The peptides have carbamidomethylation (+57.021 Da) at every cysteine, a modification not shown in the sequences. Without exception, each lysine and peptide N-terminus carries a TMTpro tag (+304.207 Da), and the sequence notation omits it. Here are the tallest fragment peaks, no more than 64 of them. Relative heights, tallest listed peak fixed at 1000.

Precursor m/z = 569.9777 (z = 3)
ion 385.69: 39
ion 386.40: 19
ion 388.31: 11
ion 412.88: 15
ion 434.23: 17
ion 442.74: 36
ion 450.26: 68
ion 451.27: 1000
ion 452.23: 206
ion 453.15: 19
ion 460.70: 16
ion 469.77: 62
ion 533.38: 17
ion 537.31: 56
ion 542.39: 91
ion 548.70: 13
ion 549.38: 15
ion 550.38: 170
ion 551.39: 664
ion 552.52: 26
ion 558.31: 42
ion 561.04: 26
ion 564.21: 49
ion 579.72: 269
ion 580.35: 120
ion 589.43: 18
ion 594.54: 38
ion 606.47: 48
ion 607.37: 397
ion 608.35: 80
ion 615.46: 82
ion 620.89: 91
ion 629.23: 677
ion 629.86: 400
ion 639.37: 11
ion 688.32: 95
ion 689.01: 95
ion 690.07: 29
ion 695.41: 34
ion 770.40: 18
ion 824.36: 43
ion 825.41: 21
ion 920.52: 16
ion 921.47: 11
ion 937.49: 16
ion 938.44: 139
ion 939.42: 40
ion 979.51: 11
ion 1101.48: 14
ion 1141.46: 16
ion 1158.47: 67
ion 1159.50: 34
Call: FNEENYGVK
Assignment confidence: confident
Modifications: only the fixed ones
Formula: C65[13C]14H120N14[15N]4O23
Intensity explained: 69%
Source protein: Ataxin-2-like protein (ATXN2L, Q8WWM7)
Position in protein: 259-267
Measured neutral mass: 1706.911 Da
Order not shown by the fragments: F1-E3
Annotation: 385.69 = y4^2+, 442.74 = y5^2+, 451.27 = y1, 469.77 = b5^2+, 542.39 = b6-H2O^2+, 550.38 = y2, 551.39 = b6^2+, 579.72 = b7^2+, 607.37 = y3, 608.35 = y3 iso1, 629.23 = b8^2+ or y8^2+, 695.41 = b3, 770.40 = y4, 824.36 = b4, 825.41 = b4 iso1, 938.44 = b5, 939.42 = b5 iso1, 1101.48 = b6, 1158.47 = b7, 1159.50 = b7 iso1

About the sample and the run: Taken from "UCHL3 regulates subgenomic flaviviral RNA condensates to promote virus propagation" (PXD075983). The origin of the sample is Homo sapiens. Recorded for this sample: strain: HEK293; material: streptavidin pulldown of cell lysate; extract: biotinylated proteins (BASU proximity labelling, streptavidin enrichment); mixed conditions: ZIKV sfRNA-BoxB or control RNA motif, Zika virus or mock infection. The protease here was trypsin. The instrument was Q Exactive HF, and the fragmentation method was CID. Fragments were measured at unit resolution, so match them within 0.5 m/z.